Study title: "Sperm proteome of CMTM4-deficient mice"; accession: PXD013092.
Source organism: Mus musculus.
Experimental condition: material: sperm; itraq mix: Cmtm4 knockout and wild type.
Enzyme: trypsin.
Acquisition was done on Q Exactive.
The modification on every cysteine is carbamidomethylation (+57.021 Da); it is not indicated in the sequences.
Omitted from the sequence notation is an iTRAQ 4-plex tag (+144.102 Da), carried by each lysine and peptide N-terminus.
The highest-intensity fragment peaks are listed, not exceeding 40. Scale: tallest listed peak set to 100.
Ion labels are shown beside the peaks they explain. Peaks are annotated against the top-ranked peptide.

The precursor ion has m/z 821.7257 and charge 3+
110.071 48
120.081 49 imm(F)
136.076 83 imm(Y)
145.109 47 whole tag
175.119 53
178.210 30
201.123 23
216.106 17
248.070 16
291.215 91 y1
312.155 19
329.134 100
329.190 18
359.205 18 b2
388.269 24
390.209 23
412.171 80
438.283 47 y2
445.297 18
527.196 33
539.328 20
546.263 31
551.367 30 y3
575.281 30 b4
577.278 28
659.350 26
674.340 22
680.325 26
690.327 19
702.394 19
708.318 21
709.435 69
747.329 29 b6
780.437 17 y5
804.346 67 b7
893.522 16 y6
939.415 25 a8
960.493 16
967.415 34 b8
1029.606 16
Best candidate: VDTDGN[+0.9840]GYISCNELNDLFK (prob. 98%)
PTMs: deamidation on N6
Calculated monoisotopic mass: 2462.1515 Da
Error: +1.5 ppm
Matched intensity: 42%
Bonds covered: 10 of 18
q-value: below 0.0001
From protein: Plastin-2 (Lcp1, Q61233)
Organism: Mus musculus
Neutral mass: 2462.155 Da